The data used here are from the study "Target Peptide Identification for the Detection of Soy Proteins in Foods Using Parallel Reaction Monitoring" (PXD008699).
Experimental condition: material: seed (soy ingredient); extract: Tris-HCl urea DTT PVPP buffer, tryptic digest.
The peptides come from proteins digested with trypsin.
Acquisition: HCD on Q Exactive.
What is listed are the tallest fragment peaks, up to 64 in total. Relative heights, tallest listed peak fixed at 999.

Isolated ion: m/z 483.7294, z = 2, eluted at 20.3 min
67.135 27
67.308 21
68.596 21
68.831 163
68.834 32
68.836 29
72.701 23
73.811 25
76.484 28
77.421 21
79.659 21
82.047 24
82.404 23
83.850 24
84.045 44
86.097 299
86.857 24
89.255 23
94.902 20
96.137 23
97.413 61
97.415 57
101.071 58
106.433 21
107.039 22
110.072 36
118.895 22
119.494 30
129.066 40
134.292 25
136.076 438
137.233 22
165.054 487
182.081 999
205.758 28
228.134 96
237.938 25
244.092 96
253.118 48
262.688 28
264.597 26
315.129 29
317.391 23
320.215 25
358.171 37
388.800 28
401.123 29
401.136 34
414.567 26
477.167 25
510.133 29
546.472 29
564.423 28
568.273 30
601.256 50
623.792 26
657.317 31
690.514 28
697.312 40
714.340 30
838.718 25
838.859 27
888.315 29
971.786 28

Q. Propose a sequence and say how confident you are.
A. {"INEATQGAY": "98%"}

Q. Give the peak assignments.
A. 182.081 -> y1, 253.118 -> y2, 228.134 -> b2, 657.317 -> b6, 714.340 -> b7, 697.312 -> b7-NH3, 129.066 -> int. GA, 244.092 -> int. NE, 315.129 -> int. NEA, 358.171 -> int. ATQG, 84.045 -> Imm-E-H2O, 86.097 -> Imm-L/I, 101.071 -> Imm-Q, 136.076 -> Imm-Y

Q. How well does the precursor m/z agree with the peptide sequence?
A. Against the calculated m/z of 483.7300, the error is -1.2 ppm.